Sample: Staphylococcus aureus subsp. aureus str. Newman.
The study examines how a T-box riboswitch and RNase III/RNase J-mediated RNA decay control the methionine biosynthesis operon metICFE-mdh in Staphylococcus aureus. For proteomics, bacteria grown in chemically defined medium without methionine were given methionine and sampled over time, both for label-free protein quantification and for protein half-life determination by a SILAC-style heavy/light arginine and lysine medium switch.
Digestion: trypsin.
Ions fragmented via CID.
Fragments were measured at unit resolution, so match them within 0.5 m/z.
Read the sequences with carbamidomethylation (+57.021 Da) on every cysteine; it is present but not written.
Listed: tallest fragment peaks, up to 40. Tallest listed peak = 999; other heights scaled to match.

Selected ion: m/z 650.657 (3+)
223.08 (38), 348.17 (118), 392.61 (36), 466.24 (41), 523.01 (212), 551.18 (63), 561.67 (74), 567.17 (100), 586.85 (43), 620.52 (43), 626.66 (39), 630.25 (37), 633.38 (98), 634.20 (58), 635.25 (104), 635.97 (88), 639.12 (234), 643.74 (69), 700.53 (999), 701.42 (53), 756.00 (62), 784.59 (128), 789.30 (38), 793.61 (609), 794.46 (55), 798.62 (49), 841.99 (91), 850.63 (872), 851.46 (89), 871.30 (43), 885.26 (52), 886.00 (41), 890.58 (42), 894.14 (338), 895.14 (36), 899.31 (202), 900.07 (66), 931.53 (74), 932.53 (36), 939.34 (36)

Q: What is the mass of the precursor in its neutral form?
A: Result 1948.949 Da; calc: (m/z − 1.00728) × 3.

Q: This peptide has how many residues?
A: A total of 15 residues.

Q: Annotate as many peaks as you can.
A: 348.17 -> y2, 931.53 -> y7, 466.24 -> y7^2+, 523.01 -> y8^2+, 586.85 -> y9^2+, 700.53 -> y11^2+, 793.61 -> y12^2+, 850.63 -> y13^2+, 894.14 -> y14^2+, 551.18 -> b4, 630.25 -> y5-NH3, 223.08 -> a2, 635.25 -> y10-H2O^2+ or y10-NH3^2+, 784.59 -> y6 or y12-H2O^2+, 932.53 -> y7 13C

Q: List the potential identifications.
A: YSNWLNQLFHGIEYR[Label:13C(6)15N(4)] (confident)

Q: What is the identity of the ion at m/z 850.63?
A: mz=850.63; ion=y13^2+; description=the last 13 residues (NWLNQLFHGIEYR), charge 2+

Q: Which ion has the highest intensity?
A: The peak at m/z 700.53 is y11^2+: the last 11 residues (LNQLFHGIEYR), charge 2+.